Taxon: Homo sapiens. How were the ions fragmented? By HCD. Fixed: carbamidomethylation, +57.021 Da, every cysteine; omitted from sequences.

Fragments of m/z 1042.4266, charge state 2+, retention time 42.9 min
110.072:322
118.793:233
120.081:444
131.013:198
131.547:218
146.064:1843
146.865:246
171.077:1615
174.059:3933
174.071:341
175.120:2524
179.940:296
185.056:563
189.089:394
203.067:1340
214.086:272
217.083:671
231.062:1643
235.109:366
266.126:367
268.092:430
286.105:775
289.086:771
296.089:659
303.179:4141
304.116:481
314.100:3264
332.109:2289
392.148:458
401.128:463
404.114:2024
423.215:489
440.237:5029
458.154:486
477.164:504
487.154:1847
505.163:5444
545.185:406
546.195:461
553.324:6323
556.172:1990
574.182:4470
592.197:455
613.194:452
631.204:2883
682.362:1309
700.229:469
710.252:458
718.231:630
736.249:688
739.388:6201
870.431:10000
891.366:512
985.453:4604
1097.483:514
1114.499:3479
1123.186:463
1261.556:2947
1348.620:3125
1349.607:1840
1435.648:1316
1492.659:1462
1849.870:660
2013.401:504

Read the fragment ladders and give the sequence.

Precursor m/z 1042.4266 at 2+ works out to 2082.839 Da neutral mass.

y series | from C-terminus | start H2O + H+ (19.018):
y1 175.120: +156.102 = R
y2 303.179: +128.059 = Q
y3 440.237: +137.058 = H
y4 553.324: +113.087 = L/I
y5 682.362: +129.038 = E
y6 739.388: +57.026 = G
y7 870.431: +131.043 = M
y8 985.453: +115.022 = D
y9 1114.499: +129.046 = E
y10 1261.556: +147.057 = F
y ion 1492.659: +231.103 = a gap that this step does not resolve
The last y ion falls 591.19 short of MH+, which corresponds to a gap that this step does not resolve

b series, read from the N-terminus, starting from a proton (1.007):
b1 174.059: +173.052 = M with the terminal +42.01
b2 289.086: +115.027 = D
b3 404.114: +115.028 = D
b4 505.163: +101.049 = T
b5 592.197: +87.034 = S
b7 736.249: +144.052 = a gap that could be G + S

Given the precursor mass, the b ion at 736.249 and the y ion at 1261.556 break bonds that are 87.05 apart: S

Putting the steps together: (ac)-MDDTS[144.052]SFEDMGELHQR. This is not a full sequence. L is written for L/I.

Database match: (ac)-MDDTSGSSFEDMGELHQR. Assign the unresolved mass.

GS accounts for the 144.052 gap (calc. 144.053).
The peptide's calculated mass is 2082.826 Da.

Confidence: 0.99
Labelled peaks:
y1	175.120
y2	303.179
y3	440.237
y4	553.324
y5	682.362
y6	739.388
y7	870.431
y8	985.453
y9	1114.499
y10	1261.556
y12	1435.648
y13	1492.659
b1	174.059
b2	289.086
b3	404.114
b4	505.163
b5	592.197
b7	736.249
y3-NH3	423.215
y9-NH3	1097.483
b4-H2O	487.154
b5-H2O	574.182
b6-H2O	631.204
b7-H2O	718.231
a1	146.064
a4	477.164
internal TS-H2O	171.077
internal TS	189.089
internal DD-CO	203.067
internal DT	217.083
internal DD	231.062
internal SF	235.109
internal HQ	266.126
internal DTS-H2O	286.105
internal DTS	304.116
internal DDT-H2O	314.100
internal DDT	332.109
internal FED	392.148
H immonium	110.072
F immonium	120.081